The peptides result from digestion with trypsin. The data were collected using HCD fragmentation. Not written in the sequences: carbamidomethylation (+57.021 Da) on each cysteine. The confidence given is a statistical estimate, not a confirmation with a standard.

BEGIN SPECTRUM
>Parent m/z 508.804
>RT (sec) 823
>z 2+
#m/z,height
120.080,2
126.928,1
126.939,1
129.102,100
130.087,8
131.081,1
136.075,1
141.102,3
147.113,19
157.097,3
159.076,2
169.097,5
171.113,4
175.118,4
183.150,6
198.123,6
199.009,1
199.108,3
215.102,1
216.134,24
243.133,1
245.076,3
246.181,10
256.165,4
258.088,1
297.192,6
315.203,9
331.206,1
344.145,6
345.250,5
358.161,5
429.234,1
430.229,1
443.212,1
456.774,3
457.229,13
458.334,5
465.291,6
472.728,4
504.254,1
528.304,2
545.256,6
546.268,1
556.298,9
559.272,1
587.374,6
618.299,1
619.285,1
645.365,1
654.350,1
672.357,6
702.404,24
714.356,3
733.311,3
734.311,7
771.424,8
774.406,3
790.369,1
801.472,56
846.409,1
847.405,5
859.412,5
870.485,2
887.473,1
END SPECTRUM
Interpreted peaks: y1 +K 147.113, y2 +V 246.181, y3 +V 345.250, y4 +I 458.334, y5 +E 587.374, y6 +D 702.404, y7 +V 801.472, y8²⁺ +K 465.291, b2 +SK 216.134, b3 +V 315.203, b4 +D 430.229, b5 +E 559.272, b6 +I 672.357, b7 +V 771.424, b8 +V 870.485, y1-H2O 129.102, y1-NH3 130.087, y8-NH3²⁺ 456.774, b2-H2O 198.123, b2-NH3 199.108, b3-H2O 297.192, b6-H2O 654.350, internal-VD 215.102, internal-EI 243.133, internal-DE 245.076, internal-VDE 344.145, internal-DEI 358.161, internal-VDEI 457.229
Candidate peptides: {"SKVDEIVVK": 0.99}
Mods: none | Elemental formula: C45H81N11O15 | Monoisotopic mass: 1015.5914 Da | Backbone bonds with an ion: 8 of 8 | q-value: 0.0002 | Neutral mass: 1015.593 Da